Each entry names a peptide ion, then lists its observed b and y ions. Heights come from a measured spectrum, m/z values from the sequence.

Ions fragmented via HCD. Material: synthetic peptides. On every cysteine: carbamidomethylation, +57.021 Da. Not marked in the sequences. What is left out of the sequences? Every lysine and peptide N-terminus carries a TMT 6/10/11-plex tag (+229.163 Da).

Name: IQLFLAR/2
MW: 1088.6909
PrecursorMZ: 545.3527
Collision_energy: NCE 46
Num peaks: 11
175.119 100 y1
246.156 9 y2
343.254 39 b1
359.240 7 y3
471.313 96 b2
506.309 10 y4
584.397 70 b3
619.393 7 y5
731.465 37 b4
747.451 11 y6
844.549 3 b5

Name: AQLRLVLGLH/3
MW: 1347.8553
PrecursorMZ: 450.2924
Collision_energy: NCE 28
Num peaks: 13
156.077 59 y1
269.161 2 y2
326.182 2 y3
349.729 3 b4++
429.266 2 b2
439.266 2 y4
455.805 4 b6++
512.347 5 b7++
538.335 1 y5
540.858 58 b8++
597.400 100 b9++
651.419 1 y6
1080.709 6 b8

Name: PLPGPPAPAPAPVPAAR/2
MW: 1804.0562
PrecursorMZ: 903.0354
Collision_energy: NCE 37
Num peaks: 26
175.119 13 y1
246.156 2 y2
327.223 8 b1
389.732 1 y8++
414.246 16 y4
440.307 100 b2
473.777 1 y10++
537.360 3 b3
594.381 20 b4
606.348 13 y13++
610.367 8 y6
683.385 3 y15++
691.434 2 b5
778.457 10 y8
849.494 2 y9
859.524 11 b7
946.547 19 y10
1017.584 3 y11
1027.614 7 b9
1114.637 10 y12
1195.704 5 b11
1211.690 13 y13
1268.711 7 y14
1365.764 56 y15
1391.825 2 b13
1478.848 3 y16

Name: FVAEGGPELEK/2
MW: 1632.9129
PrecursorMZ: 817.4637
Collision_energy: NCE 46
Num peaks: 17
376.276 33 y1
377.239 100 b1
476.307 50 b2
505.318 16 y2
547.344 29 b3
618.402 12 y3
676.387 16 b4
733.408 12 b5
747.445 2 y4
790.430 13 b6
844.498 7 y5
887.482 1 b7
901.519 3 y6
958.541 5 y7
1016.525 5 b8
1087.583 1 y8
1158.620 1 y9

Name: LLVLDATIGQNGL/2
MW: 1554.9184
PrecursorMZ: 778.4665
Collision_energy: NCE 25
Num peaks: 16
189.123 9 y2
303.166 51 y3
343.254 11 b1
431.225 9 y4
456.338 13 b2
488.246 58 y5
555.407 27 b3
601.330 19 y6
668.491 21 b4
702.378 7 y7
783.518 34 b5
854.555 46 b6
955.603 100 b7
1068.687 65 b8
1125.708 33 b9
1253.767 34 b10

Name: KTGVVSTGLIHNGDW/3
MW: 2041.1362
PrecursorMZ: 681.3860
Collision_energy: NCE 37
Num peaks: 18
205.097 9 y1
294.218 2 b1++
320.124 3 y2
344.742 3 b2++
373.252 5 b3++
422.786 14 b4++
472.321 11 b5++
491.188 2 y4
515.837 8 b6++
566.361 11 b7++
587.428 2 b1
594.871 100 b8++
628.247 13 y5
651.413 99 b9++
707.955 38 b10++
1188.735 2 b8
1301.819 3 b9
1414.903 1 b10

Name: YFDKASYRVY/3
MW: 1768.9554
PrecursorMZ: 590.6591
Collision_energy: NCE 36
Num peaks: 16
182.081 26 y1
281.150 7 y2
393.234 23 b1
437.251 6 y3
506.797 32 b4++
540.302 8 b2
542.316 40 b5++
558.324 100 y7++
585.832 77 b6++
600.314 7 y4
615.838 15 y8++
655.329 82 b3
667.363 50 b7++
687.346 10 y5
689.372 42 y9++
758.383 16 y6

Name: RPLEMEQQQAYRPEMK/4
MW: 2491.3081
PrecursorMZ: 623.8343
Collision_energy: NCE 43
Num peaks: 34
193.639 11 b1++
298.708 9 b3++
363.229 68 b4++
367.209 6 y4++
376.276 42 y1
386.271 26 b1
428.749 31 b5++
445.260 6 y5++
493.271 68 b6++
507.316 54 y2
526.792 17 y6++
557.300 66 b7++
562.310 29 y7++
587.309 3 b12+++
596.408 6 b3
621.329 49 b8++
626.339 31 y8++
636.359 22 y3
685.358 38 b9++
690.369 29 y9++
720.877 13 b10++
725.451 21 b4
733.412 100 y4
754.398 16 y10++
802.409 9 b11++
818.919 7 y11++
856.491 6 b5
880.459 4 b12++
884.440 9 y12++
948.961 3 y13++
985.534 21 b6
1054.029 5 y15++
1113.592 10 b7
1241.651 7 b8

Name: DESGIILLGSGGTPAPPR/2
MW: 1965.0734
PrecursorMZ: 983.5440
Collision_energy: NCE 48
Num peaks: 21
175.119 32 y1
272.172 11 y2
345.197 71 b1
369.224 32 y3
440.262 4 y4
474.240 43 b2
537.314 20 y5
561.272 35 b3
618.293 100 b4
638.362 1 y6
695.383 1 y7
731.377 69 b5
752.405 2 y8
844.461 36 b6
896.458 4 y10
957.545 13 b7
1009.543 3 y11
1070.630 2 b8
1122.627 3 y12
1127.651 1 b9
1235.711 1 y13